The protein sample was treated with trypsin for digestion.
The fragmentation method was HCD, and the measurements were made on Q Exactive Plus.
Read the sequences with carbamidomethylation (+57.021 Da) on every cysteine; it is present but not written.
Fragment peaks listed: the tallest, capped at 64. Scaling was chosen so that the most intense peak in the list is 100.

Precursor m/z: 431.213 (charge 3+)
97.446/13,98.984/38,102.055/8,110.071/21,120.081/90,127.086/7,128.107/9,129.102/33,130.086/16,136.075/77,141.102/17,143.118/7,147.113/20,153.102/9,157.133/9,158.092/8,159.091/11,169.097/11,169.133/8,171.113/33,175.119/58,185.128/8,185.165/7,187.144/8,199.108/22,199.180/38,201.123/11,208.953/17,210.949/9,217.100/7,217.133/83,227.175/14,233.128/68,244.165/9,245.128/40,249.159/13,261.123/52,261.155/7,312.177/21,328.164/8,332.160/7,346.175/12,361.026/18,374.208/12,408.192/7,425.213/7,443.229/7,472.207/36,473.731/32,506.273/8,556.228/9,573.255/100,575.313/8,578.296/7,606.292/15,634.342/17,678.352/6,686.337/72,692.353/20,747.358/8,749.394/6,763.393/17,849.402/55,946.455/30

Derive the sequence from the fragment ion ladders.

A neutral mass of 1290.617 Da follows from the precursor at m/z 431.213 with charge 3+.

y series, read from the C-terminus, starting from water plus a proton (19.018):
y1 175.119: +156.101 = R
y2 312.177: +137.058 = H
y3 472.207: +160.030 = C(+57.02)
y4 573.255: +101.048 = T
y5 686.337: +113.082 = L/I
y6 849.402: +163.065 = Y
y7 946.455: +97.053 = P
Delta mass, final y ion to intact peptide (MH+): 345.17 = a stretch that the mass alone does not identify

Starting from a proton (1.007), the b series reads from the N-terminus:
b2 199.108: +198.101 = a gap that may be P + T (this step gives no order)
b3 346.175: +147.067 = F
b4 443.229: +97.054 = P
b5 606.292: +163.063 = Y

The steps fix [198.101]FPYLTCHR, where a mass stands for residues that they leave open. Each L may be isoleucine.

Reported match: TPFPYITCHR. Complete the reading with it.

TP weighs 198.100, for the gap of 198.101.
The whole peptide comes to 1290.618 Da, against 1290.617 measured.

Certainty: firm, 99%
Matched peaks: imm(H) at 110.071, imm(F) at 120.081, imm(Y) at 136.075, y1-NH3 at 158.092, a2 at 171.113, y1 at 175.119, b2 at 199.108, internal-PF-CO at 217.133, internal-PY-CO at 233.128, internal-PF at 245.128, internal-PY at 261.123, y2 at 312.177, b3-H2O at 328.164, b3 at 346.175, internal-PYI at 374.208, internal-FPY at 408.192, b4 at 443.229, y3 at 472.207, y7^2+ at 473.731, y4-NH3 at 556.228, y4 at 573.255, a5 at 578.296, b5 at 606.292, y5 at 686.337, y6 at 849.402, y7 at 946.455